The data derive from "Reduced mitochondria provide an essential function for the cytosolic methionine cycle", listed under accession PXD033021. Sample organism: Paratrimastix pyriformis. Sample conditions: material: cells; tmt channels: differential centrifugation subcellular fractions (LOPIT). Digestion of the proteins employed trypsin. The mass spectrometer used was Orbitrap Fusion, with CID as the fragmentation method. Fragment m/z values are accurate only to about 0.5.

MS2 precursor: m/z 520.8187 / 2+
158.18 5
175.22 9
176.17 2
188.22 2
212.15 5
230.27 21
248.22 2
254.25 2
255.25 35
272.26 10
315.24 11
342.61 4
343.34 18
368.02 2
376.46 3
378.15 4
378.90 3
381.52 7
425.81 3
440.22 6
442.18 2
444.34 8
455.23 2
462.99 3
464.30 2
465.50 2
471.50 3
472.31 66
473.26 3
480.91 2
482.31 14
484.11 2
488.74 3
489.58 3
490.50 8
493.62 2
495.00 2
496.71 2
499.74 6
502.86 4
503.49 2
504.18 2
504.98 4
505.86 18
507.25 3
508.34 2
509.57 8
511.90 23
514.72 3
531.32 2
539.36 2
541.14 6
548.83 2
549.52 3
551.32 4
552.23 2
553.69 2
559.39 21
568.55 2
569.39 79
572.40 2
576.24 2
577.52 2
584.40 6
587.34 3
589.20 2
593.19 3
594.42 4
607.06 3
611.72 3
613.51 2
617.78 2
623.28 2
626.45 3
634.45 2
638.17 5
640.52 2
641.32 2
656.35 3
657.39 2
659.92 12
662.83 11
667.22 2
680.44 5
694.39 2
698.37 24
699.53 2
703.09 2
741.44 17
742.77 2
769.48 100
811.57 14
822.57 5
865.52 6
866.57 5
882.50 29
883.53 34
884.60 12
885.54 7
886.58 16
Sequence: [+229.1629]-LESPLPR 99%
Modifications: a TMT 6/10/11-plex tag on the N-terminus
Monoisotopic mass: 1039.6229 Da
Cleavages seen: 6 of 6
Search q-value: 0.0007
Observed mass: 1039.623 Da
Order taken from the database: none
Marked peaks: y1 175.22; y2 272.26; a1 315.24; b1 343.34; a2 444.34; b2 472.31; b2+i 473.26; y4 482.31; parent-H2O(2+) 511.90; a3 531.32; b3 559.39; y5 569.39; b4 656.35; y6-H2O 680.44; y6 698.37; y6+i 699.53; b5 769.48; b6 866.57